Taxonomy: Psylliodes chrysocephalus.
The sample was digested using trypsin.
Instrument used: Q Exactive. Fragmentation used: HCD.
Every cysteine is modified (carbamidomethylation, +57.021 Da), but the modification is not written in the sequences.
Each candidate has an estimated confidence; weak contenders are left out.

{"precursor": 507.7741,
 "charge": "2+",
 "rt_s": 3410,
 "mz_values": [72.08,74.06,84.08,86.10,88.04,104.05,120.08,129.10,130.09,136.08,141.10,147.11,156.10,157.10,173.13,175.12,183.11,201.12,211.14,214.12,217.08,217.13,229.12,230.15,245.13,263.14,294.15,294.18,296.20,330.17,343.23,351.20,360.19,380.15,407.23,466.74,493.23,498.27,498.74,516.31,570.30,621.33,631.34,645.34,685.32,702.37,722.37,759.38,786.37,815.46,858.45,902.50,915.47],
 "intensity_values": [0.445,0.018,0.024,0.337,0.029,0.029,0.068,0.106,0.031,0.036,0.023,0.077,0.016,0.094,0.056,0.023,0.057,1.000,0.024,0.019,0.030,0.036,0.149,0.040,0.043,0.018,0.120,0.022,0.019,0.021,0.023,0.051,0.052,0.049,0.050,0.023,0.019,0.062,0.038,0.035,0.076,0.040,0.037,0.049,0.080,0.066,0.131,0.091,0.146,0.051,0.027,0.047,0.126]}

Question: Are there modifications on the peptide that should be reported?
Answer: Modifications to report: none.

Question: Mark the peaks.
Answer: 147.11 [y1]; 294.18 [y2]; 351.20 [y3]; 498.27 [y4]; 645.34 [y5]; 759.38 [y6]; 858.45 [y7]; 915.47 [y8]; 157.10 [b2]; 130.09 [y1-NH3]; 129.10 [a2]; 72.08 [imm. V]; 84.08 [imm. K-NH3]; 120.08 [imm. F]

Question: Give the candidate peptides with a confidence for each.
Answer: VGVNFFGFK
Estimated confidence: 0.99
Lower-ranked matches: nothing close

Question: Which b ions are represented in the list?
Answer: b2.

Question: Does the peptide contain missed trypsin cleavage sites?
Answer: No site was missed.